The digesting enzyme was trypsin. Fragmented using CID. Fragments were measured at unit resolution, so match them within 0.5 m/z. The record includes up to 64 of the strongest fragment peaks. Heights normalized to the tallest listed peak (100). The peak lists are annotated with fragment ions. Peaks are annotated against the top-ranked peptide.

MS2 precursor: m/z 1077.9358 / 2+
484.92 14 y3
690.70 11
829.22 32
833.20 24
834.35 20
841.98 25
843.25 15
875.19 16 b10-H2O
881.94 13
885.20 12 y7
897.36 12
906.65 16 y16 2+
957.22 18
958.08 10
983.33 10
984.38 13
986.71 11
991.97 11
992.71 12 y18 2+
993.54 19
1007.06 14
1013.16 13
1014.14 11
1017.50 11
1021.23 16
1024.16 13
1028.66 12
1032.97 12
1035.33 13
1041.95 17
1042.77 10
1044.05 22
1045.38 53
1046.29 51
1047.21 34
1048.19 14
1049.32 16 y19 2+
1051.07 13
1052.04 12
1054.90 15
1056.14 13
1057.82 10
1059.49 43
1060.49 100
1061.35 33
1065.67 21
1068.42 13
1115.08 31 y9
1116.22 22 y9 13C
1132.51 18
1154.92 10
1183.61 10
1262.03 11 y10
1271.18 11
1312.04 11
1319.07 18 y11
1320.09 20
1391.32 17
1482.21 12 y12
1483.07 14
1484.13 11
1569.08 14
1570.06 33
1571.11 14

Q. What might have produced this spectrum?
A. GIGDGSVSYGM[Oxidation]DDGDDIYM[Oxidation]R
Confidence: 0.99

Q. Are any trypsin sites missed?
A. The peptide contains none.

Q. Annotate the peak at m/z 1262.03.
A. m/z 1262.03 corresponds to y10, i.e. the last 10 residues (MDDGDDIYMR), charge 1+.